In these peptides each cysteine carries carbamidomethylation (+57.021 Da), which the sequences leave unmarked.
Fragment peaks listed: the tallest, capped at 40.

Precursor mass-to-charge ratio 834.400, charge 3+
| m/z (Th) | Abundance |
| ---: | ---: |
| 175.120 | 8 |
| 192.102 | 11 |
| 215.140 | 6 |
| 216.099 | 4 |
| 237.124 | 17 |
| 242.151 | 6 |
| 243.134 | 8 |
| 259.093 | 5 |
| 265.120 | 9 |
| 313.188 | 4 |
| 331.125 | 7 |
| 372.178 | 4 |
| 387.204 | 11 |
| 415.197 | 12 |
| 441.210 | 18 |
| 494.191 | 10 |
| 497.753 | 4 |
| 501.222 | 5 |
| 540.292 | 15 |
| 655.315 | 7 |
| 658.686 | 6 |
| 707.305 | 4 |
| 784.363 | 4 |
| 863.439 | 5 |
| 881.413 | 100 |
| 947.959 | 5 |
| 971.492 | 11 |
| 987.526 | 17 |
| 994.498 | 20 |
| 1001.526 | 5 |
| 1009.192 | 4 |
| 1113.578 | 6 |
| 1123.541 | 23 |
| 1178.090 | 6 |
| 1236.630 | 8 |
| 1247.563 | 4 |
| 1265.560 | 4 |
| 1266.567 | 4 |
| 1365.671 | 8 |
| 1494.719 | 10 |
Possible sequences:
* YTNDLGTEIEEIEIPEDHLDR - very likely, 90%
Mods: none | Intensity explained: 75% | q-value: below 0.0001 | Neutral mass: 2500.178 Da
Peak annotations: 175.120 (y1); 215.140 (int. EI-28); 216.099 (int. TN); 237.124 (a2); 243.134 (int. EI); 259.093 (int. EE); 265.120 (b2); 331.125 (int. TND); 372.178 (int. EIE); 441.210 (y7(2+)); 494.191 (b4); 497.753 (y8(2+)); 501.222 (int. EIEE); 540.292 (y4); 655.315 (y5); 707.305 (int. PEDHLD); 784.363 (y6); 881.413 (y7); 947.959 (y16(2+)); 994.498 (y8); 1123.541 (y9); 1236.630 (y10); 1265.560 (b11); 1266.567 (b11 iso1); 1365.671 (y11); 1494.719 (y12)

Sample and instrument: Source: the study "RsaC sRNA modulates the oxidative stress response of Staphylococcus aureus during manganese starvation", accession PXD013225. Species of origin: Staphylococcus aureus. Recorded for this sample: material: cytoplasmic proteins; method: label-free nanoLC-MS/MS. Digestion enzyme: trypsin.